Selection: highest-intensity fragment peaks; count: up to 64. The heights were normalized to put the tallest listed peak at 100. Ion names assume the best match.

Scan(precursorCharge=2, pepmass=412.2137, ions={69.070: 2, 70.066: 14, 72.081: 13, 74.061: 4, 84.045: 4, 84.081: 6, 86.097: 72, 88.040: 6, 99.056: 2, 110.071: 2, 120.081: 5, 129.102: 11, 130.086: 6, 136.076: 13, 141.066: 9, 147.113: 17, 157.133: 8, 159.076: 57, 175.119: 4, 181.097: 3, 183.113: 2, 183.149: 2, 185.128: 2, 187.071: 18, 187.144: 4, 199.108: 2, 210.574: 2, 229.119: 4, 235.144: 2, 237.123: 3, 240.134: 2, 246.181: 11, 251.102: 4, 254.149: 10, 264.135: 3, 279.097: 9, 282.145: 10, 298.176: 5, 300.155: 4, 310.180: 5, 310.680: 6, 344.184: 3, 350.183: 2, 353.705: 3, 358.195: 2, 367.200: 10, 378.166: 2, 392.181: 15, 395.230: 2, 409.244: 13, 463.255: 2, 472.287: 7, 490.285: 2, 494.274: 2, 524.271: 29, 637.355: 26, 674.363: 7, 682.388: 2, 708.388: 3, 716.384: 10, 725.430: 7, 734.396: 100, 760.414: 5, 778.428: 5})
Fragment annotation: 147.11: y(1); 246.18: y(2); 409.24: y(3); 524.27: y(4); 637.36: y(5); 708.39: y(6); 187.07: b(2); 300.16: b(3); 129.10: y(1)-H2O; 130.09: y(1)-NH3; 282.15: b(3)-H2O; 88.04: a(1); 159.08: a(2); 157.13: internal-AI-CO; 185.13: internal-AI; 229.12: internal-ID; 251.10: internal-DY-CO; 279.10: internal-DY; 378.17: internal-DYV; 392.18: internal-IDY; 72.08: imm V; 84.08: imm K-NH3; 86.10: imm L/I; 136.08: imm Y
Rank 1: DAIDYVK 99%
Theoretical neutral mass: 822.4123 Da; Precursor error: +0.6 ppm; Explained intensity: 57%; Protein: DUF1512 domain-containing protein (NVIE_007830, A0A060HP75); Residues: 83-89

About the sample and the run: Sample origin: Nitrososphaera viennensis EN76. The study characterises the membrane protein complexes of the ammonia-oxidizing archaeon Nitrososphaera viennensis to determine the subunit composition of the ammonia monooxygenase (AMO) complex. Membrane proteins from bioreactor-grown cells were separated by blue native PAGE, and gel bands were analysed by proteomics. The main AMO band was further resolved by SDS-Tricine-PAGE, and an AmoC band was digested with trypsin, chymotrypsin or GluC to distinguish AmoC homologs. Recorded for this sample: strain: EN76; material: membrane fraction; medium: freshwater medium with ammonium chloride and pyruvate; setting: continuous bioreactor culture; extract: n-dodecyl-beta-D-maltoside solubilised membrane proteins, gel bands. The protease used was trypsin. Spectra were acquired on Q Exactive HF. Fragment m/z values are singly charged equivalents where a charge could be assigned, and as recorded otherwise.